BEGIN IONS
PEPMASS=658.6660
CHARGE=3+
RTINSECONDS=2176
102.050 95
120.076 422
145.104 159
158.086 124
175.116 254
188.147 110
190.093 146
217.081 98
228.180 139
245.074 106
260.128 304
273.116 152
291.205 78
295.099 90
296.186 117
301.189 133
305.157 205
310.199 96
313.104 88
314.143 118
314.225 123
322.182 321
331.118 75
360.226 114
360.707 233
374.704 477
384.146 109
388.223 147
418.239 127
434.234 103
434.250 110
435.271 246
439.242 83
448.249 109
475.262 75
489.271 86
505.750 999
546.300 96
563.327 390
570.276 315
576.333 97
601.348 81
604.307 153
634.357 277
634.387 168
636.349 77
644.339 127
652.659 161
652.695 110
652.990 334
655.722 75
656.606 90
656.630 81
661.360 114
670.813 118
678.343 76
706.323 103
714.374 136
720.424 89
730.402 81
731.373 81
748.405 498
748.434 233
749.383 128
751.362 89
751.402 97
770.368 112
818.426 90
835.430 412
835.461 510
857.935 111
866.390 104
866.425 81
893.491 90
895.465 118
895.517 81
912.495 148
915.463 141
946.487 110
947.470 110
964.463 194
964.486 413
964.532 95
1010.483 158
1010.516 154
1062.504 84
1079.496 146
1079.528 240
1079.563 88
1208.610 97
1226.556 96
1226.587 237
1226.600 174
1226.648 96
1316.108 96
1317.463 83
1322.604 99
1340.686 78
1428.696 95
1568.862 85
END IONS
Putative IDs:
1) (itraq4)-DK(itraq4)SEFDESNAQIFR 99%
Formula: C80[13C]6H132N22[15N]2O29
Cleavages seen: 11 of 13
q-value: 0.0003
Matched peaks: 175.116 y1+; 217.081 internal SE; 245.074 internal DE; 273.116 internal SNA; 305.157 y2-NH3+; 314.143 internal NAQ; 322.182 y2+; 374.704 b4++; 418.239 y3-NH3+; 435.271 y3+; 439.242 b5-H2O++; 448.249 b5++; 505.750 b6++; 546.300 y4-NH3+; 563.327 y4+; 570.276 b7++; 601.348 b3-H2O+; 634.357 y5+; 636.349 internal K(itraq4)SEF; 652.659 precursor-H2O+++; 652.990 precursor-NH3+++; 670.813 b9++; 706.323 b10++; 730.402 b4-H2O+; 731.373 b4-NH3+; 748.405 b4+; 770.368 b11++; 818.426 y7-NH3+; 835.430 y7+; 857.935 y13++; 895.465 b5+; 946.487 y8-H2O+; 947.470 y8-NH3+; 964.486 y8+; 1010.516 b6+; 1062.504 y9-NH3+; 1079.496 y9+; 1226.587 b8+; 1322.604 b9-H2O+

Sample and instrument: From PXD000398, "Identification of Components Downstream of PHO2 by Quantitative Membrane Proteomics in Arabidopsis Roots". The biological material was derived from Arabidopsis thaliana. Root membrane proteins were digested with trypsin, labelled with iTRAQ 4-plex and fractionated by SCX. LC-MS/MS ran on a Waters Q-TOF Premier (replicate 1) or an AB SCIEX TripleTOF 5600 (replicates 2 and 3). Recorded for this sample: material: root; fraction: SCX fraction 48. Digestion protease: trypsin. Instrument of acquisition: TripleTOF 5600.